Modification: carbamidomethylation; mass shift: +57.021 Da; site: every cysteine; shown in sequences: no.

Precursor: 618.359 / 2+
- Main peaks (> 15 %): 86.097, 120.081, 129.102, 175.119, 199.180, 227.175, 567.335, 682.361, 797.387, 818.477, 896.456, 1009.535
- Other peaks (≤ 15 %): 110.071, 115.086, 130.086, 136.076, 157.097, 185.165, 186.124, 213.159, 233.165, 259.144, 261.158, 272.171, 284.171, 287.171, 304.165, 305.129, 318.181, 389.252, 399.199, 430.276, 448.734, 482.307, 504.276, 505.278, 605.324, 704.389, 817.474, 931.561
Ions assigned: 175.119 is y1+, 430.276 is y4+, 567.335 is y5+, 284.171 is y5++, 682.361 is y6+, 797.387 is y7+, 399.199 is y7++, 896.456 is y8+, 448.734 is y8++, 1009.535 is y9+, 505.278 is y9++, 227.175 is b2+, 199.180 is a2+, 129.102 is internal GV-CO, 157.097 is internal GV, 185.165 is internal IV-CO, 213.159 is internal IV, 86.097 is immonium L/I, 110.071 is immonium H
First choice: ILIVDDHGVVR
Estimated probability: 99%
Alternative assignments: none found
PTMs: none
Molecular formula: C55H94N16O16
Calculated monoisotopic mass: 1234.7034 Da
Matched intensity: 71%
Backbone bonds with an ion: 7 of 10
Observed mass: 1234.703 Da
Residues the ladder does not order: G8-V10

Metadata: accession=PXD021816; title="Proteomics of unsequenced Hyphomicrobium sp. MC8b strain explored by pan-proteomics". The specimen is from Hyphomicrobium sp. MC8b. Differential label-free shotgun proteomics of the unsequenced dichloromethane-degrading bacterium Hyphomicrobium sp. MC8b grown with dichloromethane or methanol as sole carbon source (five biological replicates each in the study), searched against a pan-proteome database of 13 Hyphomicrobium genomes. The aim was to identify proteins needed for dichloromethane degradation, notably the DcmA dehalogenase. Proteolysis: trypsin. Instrument = Q Exactive HF.